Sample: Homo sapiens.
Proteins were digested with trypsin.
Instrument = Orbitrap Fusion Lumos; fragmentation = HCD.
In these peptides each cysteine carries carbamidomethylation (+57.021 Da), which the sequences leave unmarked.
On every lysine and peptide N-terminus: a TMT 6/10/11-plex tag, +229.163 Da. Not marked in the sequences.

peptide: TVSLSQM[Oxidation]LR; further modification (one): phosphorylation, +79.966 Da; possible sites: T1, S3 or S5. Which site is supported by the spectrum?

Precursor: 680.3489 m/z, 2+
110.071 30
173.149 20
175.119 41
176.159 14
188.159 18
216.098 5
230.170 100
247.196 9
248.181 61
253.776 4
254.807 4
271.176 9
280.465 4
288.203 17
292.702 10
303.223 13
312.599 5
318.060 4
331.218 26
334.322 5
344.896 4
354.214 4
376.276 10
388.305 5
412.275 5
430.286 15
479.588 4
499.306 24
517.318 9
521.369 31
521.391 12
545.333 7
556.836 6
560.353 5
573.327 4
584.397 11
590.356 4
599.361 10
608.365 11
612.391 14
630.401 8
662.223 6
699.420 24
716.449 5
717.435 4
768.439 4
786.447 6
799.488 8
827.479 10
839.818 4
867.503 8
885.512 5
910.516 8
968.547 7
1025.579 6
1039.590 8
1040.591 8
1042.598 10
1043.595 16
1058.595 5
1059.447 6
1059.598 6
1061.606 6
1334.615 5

The site that agrees with b3 at 517.318 and b4 at 630.401 is S5 and not S3. S5 accounts for b1 at 331.218, b2 at 430.286 and b3 at 517.318, which T1 cannot do. The modification is located at S5, i.e. TVSLS[Phospho]QM[Oxidation]LR.

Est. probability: 0.95
Other candidates: TVS[Phospho]LSQM[Oxidation]LR [0.05]
Peak labels (top candidate):
175.119,y1
230.170,whole tag
271.176,y2-NH3
288.203,y2
303.223,a1
331.218,b1
412.275,b2-H2O
430.286,b2
499.306,b3-H2O
517.318,b3
612.391,b4-H2O
630.401,b4
699.420,b5-H3PO4
827.479,b6-H3PO4